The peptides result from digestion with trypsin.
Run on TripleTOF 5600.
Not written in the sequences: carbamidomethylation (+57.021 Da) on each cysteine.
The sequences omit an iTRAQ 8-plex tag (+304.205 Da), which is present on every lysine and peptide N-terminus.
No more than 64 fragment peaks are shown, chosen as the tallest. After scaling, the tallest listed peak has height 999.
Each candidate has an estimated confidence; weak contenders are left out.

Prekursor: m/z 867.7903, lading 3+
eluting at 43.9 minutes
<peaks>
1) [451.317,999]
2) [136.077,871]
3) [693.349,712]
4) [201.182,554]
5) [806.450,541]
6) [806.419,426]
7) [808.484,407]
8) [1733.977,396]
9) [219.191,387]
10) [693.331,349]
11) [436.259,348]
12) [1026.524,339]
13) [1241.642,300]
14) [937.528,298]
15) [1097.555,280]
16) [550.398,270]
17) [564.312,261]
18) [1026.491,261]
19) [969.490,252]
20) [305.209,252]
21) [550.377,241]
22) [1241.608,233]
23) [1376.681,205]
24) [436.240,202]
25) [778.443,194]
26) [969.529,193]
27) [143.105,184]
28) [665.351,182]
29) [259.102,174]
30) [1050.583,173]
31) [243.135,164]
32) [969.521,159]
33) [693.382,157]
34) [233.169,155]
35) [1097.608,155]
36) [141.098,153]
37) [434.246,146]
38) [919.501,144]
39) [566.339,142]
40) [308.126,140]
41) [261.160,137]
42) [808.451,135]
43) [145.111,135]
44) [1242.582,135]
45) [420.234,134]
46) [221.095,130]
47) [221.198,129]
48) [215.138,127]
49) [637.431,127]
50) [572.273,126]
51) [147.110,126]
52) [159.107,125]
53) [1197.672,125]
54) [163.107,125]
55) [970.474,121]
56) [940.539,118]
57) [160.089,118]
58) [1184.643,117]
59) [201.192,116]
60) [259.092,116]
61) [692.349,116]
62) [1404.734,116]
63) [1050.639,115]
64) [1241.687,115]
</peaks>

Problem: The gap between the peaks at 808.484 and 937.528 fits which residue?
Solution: For a gap of 129.044, the match is glutamate (E), with residue mass 129.043.

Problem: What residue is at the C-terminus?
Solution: Lysine, written K.

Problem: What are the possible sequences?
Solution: MQEIYGASGYFLEGNSVK
Probability correct: 99%
Other possibilities: none

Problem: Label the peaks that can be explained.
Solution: y1 (451.317), immonium Y (136.077), b3 (693.349), b4 (806.450), y5 (808.484), b1 (436.259), b6 (1026.524), y6 (937.528), b7 (1097.555), b2 (564.312), b5 (969.490), y2 (550.377), b9 (1241.608), a4 (778.443), a3 (665.351), int GNS (259.102), int EI (243.135), y6-H2O (919.501), int SGY (308.126), int FL (261.160), int EI-CO (215.138), y3 (637.431), y8 (1197.672)